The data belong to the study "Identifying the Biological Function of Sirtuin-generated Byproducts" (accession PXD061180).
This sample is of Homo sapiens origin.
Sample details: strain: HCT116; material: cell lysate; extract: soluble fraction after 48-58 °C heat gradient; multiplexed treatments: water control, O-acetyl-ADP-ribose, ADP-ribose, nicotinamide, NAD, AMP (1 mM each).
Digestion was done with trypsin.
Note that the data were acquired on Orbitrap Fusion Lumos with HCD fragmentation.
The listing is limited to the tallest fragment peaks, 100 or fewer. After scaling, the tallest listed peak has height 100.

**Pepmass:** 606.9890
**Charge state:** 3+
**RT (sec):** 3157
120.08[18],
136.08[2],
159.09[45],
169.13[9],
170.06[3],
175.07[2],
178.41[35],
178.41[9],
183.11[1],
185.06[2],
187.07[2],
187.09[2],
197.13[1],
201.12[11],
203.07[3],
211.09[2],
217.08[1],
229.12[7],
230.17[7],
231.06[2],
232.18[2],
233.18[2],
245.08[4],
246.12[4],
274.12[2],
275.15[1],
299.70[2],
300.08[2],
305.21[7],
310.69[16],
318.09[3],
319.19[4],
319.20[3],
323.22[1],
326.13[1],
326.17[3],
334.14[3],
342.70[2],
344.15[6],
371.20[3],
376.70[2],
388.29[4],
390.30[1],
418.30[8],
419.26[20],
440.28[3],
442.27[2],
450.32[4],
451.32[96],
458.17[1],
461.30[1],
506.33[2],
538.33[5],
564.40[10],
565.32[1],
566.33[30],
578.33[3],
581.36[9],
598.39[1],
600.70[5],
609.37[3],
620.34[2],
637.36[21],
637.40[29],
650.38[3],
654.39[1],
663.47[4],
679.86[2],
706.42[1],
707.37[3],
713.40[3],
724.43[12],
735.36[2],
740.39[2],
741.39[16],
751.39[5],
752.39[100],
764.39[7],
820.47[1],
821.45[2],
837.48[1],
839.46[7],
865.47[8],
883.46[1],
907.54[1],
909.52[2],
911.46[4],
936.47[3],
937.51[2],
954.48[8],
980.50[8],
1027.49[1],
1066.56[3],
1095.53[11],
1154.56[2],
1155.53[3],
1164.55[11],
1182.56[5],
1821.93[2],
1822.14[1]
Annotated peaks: 120.08 [Imm-F], 159.09 [Imm-W], 175.07 [DS-CO internal], 185.06 [DS-H2O internal], 187.07 [AD internal], 201.12 [DI-CO internal], 203.07 [DS internal], 229.12 [DI internal], 231.06 [DD internal], 246.12 [SW-CO internal], 274.12 [SW internal], 300.08 [DDS-H2O internal], 305.21 [whole tag], 310.69 [y(2)-NH3^2], 318.09 [DDS internal], 319.20 [y(2)^2], 334.14 [FAD internal], 344.15 [DID internal], 419.26 [b(1)], 451.32 [y(1)], 538.33 [a(2)], 566.33 [b(2)], 609.37 [a(3)], 620.34 [b(3)-NH3], 637.36 [b(3)], 637.40 [y(2)], 706.42 [y(3)-H2O], 724.43 [y(3)], 735.36 [b(4)-NH3], 752.39 [b(4)], 821.45 [y(4)-H2O], 837.48 [a(5)], 839.46 [y(4)], 865.47 [b(5)], 936.47 [y(5)-H2O], 954.48 [y(5)], 980.50 [b(6)], 1095.53 [b(7)], 1154.56 [a(8)], 1164.55 [b(8)-H2O], 1182.56 [b(8)]
Candidate sequences:
* [+304.2071]-NFADIDDSWK[+304.2071] (99%)
Calculated mass: 1817.9445 Da
Mass error: +0.4 ppm
Share of listed intensity explained: 70%
Bonds covered: 9 of 9
Protein: Alpha-galactosidase A (GLA, P06280)
Species: Homo sapiens
Observed mass: 1817.945 Da
Order not fixed by the main ion series: none